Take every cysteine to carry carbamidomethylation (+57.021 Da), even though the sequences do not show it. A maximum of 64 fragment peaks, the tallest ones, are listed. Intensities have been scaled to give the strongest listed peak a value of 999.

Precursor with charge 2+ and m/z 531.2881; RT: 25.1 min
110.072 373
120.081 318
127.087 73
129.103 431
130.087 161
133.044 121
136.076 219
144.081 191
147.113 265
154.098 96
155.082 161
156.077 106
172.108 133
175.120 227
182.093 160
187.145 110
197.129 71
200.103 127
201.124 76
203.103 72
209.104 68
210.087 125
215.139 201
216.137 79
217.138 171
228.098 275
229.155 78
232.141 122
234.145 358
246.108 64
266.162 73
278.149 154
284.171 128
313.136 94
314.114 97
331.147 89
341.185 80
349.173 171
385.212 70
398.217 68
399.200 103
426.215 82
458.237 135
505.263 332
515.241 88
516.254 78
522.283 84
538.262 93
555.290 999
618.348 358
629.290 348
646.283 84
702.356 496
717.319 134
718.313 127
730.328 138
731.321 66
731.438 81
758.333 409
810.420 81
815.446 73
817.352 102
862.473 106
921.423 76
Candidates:
- QAMILGVDSK: very strong
Modified residues: none
Calculated mass: 1060.5587 Da
Precursor mass error: +2.8 ppm
Bonds covered: 7 of 9
Precursor neutral mass: 1060.562 Da
Order taken from the database: Q1-A2, G6-V7
Ions assigned:
* 129.103 = y1-H2O
* 130.087 = y1-NH3
* 147.113 = y1
* 172.108 = a2
* 182.093 = b2-H2O
* 200.103 = b2
* 216.137 = y2-H2O
* 234.145 = y2
* 313.136 = b3-H2O
* 314.114 = b3-NH3
* 331.147 = b3
* 349.173 = y3
* 385.212 = int(LGVD)
* 426.215 = b4-H2O
* 505.263 = y5
* 522.283 = prec-H2O²⁺
* 618.348 = y6
* 731.438 = y7
* 810.420 = b8-H2O
* 862.473 = y8

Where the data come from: The biological source of the sample is Homo sapiens. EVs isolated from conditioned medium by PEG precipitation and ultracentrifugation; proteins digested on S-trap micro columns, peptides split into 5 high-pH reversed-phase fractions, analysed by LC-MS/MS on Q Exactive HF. The proteins had been digested by trypsin. MS/MS acquired on Q Exactive HF.